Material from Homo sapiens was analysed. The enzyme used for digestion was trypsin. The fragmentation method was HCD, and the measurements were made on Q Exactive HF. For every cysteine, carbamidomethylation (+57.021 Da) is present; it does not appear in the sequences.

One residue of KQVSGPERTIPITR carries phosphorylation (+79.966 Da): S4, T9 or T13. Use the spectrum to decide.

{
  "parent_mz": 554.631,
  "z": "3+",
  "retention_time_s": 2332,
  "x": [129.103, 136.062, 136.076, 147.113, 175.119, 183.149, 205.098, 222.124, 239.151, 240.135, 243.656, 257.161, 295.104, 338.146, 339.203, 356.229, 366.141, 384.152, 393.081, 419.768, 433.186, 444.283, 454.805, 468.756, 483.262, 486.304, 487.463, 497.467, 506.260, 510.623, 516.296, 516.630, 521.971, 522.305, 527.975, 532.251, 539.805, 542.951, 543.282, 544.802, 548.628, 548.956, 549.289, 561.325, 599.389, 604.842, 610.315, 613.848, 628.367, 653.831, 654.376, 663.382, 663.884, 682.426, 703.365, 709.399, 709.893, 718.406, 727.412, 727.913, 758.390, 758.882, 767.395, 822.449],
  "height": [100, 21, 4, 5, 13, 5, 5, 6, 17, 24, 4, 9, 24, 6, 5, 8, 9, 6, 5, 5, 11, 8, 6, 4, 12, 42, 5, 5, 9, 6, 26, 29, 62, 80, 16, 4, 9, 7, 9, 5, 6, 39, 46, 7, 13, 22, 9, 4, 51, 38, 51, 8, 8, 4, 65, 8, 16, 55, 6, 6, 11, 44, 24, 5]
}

The modified residue is T9: KQVSGPERT(ph)IPITR. Checked against y4++ at 243.656, y4 at 486.304 and y5 at 599.389: T9 fits, no fit for T13. Agreement with y7++ at 468.756 and y10++ at 610.315 is found for T9 but not for S4.

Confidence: almost certain
Explained peaks:
y1	175.119
b2-H2O	239.151
b2-NH3	240.135
y4++	243.656
b2	257.161
internal T(ph)I	295.104
b3-NH3	339.203
b3	356.229
y7-H3PO4++	419.768
y7++	468.756
b5-NH3	483.262
y4	486.304
p-H3PO4+++	521.971
p-H3PO4+++ 13C	522.305
b9++	532.251
b10-H3PO4++	539.805
p-H2O+++	548.628
p-NH3+++	548.956
p-NH3+++ 13C	549.289
y10-H3PO4++	561.325
y5	599.389
y11-H3PO4++	604.842
y10++	610.315
y11++	653.831
y12-H3PO4++	654.376
y6-H3PO4	682.426
y12++	703.365
y13-H3PO4++	718.406
y13-H2O++	758.390
y13-NH3++	758.882
y13++	767.395